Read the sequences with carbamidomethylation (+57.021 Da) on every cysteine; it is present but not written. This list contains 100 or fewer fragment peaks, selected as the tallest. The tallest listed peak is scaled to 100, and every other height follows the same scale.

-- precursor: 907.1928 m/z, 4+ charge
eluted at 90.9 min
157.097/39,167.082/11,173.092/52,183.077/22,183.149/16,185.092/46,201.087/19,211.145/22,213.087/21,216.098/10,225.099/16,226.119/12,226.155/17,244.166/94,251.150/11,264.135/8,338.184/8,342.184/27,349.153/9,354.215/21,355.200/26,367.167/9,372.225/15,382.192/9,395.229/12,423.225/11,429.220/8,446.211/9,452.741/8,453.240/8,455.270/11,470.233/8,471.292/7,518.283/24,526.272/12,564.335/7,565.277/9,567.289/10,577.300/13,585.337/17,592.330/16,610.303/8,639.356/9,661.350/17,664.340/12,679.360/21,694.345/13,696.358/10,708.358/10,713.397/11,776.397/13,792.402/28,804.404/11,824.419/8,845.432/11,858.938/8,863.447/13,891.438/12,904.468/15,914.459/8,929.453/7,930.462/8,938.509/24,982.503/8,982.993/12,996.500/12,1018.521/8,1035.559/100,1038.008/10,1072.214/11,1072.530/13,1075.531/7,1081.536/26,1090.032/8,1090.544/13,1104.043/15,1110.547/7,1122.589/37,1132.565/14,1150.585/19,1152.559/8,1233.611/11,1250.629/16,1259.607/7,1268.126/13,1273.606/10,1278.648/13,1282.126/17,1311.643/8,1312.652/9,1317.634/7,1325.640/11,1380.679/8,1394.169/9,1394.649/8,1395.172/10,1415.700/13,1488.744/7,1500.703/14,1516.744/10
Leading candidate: no reliable match
Precursor neutral mass: 3624.742 Da

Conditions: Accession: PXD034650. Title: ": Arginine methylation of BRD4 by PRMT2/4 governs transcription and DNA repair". Biological source: Homo sapiens. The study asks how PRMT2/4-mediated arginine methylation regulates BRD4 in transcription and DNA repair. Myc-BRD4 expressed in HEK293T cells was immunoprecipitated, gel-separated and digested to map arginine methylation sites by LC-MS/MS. Myc-BRD4 immunoprecipitated from transfected HEK293T, SDS-PAGE band excised, in-gel trypsin digestion; nanoLC C18 (50 cm) 180 min gradient on Orbitrap Fusion Lumos, DDA with alternating HCD/ETD. Peptides were generated by digestion with trypsin. These are HCD spectra acquired on Orbitrap Fusion Lumos.